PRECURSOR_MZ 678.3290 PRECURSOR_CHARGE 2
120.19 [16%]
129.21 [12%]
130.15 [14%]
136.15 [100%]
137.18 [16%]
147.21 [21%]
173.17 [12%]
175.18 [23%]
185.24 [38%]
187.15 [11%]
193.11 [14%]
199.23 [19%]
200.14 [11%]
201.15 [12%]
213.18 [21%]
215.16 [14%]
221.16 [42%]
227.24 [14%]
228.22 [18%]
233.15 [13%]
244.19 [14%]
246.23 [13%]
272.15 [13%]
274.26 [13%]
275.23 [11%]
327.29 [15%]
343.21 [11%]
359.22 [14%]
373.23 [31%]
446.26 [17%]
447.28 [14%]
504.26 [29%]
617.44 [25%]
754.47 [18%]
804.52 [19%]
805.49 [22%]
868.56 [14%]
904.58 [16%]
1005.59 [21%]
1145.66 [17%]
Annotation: 147.21 y1, 246.23 y2, 359.22 y3, 446.26 y4, 804.52 y7, 221.16 b2, 129.21 y1-18, 130.15 y1-17, 228.22 y2-18, 193.11 a2
Peptide call: YGMTVDQDSLVK
Chance of being right: 0.99
Also possible: -
Molecular formula: C58H94N14O21S
Mass error: -0.3 ppm
Backbone bonds with an ion: 6 of 11
Protein: Elongation factor Ts, mitochondrial (408352, A0A7M7GU89)
Order not shown by the fragments: Y1-G2, M3-V5, D6-D8

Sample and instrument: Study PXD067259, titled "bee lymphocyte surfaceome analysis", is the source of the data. Sample origin: Apis mellifera. Experimental condition: material: hemocytes; extract: cell-surface tryptic shaving peptides. Enzymatic digestion was performed using trypsin. Fragmentation was carried out by HCD, with Orbitrap Exploris 240 as the instrument. Low-resolution MS/MS; allow 0.5 m/z on fragment masses.